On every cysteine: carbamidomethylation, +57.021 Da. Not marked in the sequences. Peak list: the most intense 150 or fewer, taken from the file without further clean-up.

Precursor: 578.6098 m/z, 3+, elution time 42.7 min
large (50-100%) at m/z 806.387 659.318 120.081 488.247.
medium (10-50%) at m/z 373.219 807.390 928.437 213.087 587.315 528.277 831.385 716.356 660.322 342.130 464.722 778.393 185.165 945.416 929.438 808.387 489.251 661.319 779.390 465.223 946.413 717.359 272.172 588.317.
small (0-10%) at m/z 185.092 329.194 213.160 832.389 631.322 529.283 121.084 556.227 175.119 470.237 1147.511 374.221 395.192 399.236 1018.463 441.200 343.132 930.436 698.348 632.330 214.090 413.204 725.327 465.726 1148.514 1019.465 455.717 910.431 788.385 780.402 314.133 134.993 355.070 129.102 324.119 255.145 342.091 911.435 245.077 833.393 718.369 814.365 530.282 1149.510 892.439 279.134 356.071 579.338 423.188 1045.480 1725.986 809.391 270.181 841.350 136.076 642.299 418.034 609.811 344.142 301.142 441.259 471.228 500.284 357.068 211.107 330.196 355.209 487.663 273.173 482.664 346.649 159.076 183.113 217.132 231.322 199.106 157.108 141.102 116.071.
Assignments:
- y1 +R, 175.119
- y2 +P, 272.172
- y3 +T, 373.219
- y4 +D, 488.247
- y5 +V, 587.315
- y6 +E, 716.356
- y7 +D, 831.385
- y8 +P, 928.437
- y8(2+), 464.722
- b3 +RLE, 399.236
- b4 +E, 528.277
- b5 +M, 659.318
- b6 +F, 806.387
- b8 +PD, 1018.463
- b9 +E, 1147.511
- y1-H2O, 157.108
- y2-NH3, 255.145
- y3-H2O, 355.209
- y4-H2O, 470.237
- y6-H2O, 698.348
- y7-NH3, 814.365
- y8-H2O, 910.431
- y8-H2O(2+), 455.717
- a4, 500.284
- a5, 631.322
- a6, 778.393
- PD-CO internal, 185.092
- TP internal, 199.106
- PD internal, 213.087
- DE internal, 245.077
- DTP internal, 314.133
- PDE-H2O internal, 324.119
- PDE internal, 342.130
- VDTP internal, 413.204
- PDEV internal, 441.200
- PDEVD internal, 556.227
- imm. F, 120.081
- imm. F+i, 121.084
- PD internal+i, 214.090
- y2+i, 273.173
- PDE internal+i, 343.132
- y3+i, 374.221
- y8(2+)+i, 465.223
- y8(2+)+2i, 465.726
- y4+i, 489.251
- b4+i, 529.283
- b4+2i, 530.282
- y5+i, 588.317
- a5+i, 632.330
- b5+i, 660.322
- b5+2i, 661.319
- y6+i, 717.359
- y6+2i, 718.369
- a6+i, 779.390
- b6+i, 807.390
- b6+2i, 808.387
- b6+3i, 809.391
- y7+i, 832.389
- y7+2i, 833.393
- y8-H2O+i, 911.435
- y8+i, 929.438
- y8+2i, 930.436
- b8+i, 1019.465
- b9+i, 1148.514
- b9+2i, 1149.510
First choice: RLEEMFPDEVDTPR
Match probability: 99%
Molecular formula: C74H116N20O26S | Theoretical neutral mass: 1732.8090 Da | Mass error: -0.8 ppm | Source protein: Pre-rRNA-processing protein TSR1 homolog (TSR1, Q2NL82) | Precursor neutral mass: 1732.808 Da | Order not fixed by the main ion series: R1-E3

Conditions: Organism: Homo sapiens. Ions fragmented via HCD.